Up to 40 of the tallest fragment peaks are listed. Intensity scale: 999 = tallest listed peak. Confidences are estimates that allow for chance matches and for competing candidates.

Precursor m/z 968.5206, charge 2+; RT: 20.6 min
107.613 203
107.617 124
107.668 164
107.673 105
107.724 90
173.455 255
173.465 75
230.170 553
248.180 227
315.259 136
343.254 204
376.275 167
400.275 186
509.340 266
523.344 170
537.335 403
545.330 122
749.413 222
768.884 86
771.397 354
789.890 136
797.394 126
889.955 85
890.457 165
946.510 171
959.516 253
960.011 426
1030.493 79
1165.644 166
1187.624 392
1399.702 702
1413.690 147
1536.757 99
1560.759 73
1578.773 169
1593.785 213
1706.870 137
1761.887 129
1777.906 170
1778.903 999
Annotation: y1 +K(+229.16) at 376.275; y2 +F at 523.344; y8 at 1187.624; y10 +PD at 1399.702; y11 +H at 1536.757; y11²⁺ at 768.884; y12 +G at 1593.785; y12²⁺ at 797.394; b1 +(+229.16)-L at 343.254; b2 +G at 400.275; b3 +H at 537.335; b5 +PD at 749.413; b11 at 1413.690; b12 +F at 1560.759; a1 at 315.259; a3 at 509.340; parent-H2O²⁺ at 959.516; parent-NH3²⁺ at 960.011; cleaved tag at 230.170
Best match: (+229.16)-LGHPDTLNQGEFK(+229.16) and a sodium ion in place of a proton (+21.982 Da), position not fixed by the fragments 0.90
Source protein: Protein S100-A9 (S100A9, P06702)
Residues: 26-38
Protein's organism: Homo sapiens

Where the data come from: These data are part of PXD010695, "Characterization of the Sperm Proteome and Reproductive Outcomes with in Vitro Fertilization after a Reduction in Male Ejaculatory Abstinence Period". Derived from Homo sapiens. Sample details: material: sperm from semen; clinical group: normal. Proteins were subjected to digestion with trypsin. MS instrument: Orbitrap Fusion | fragmentation: HCD.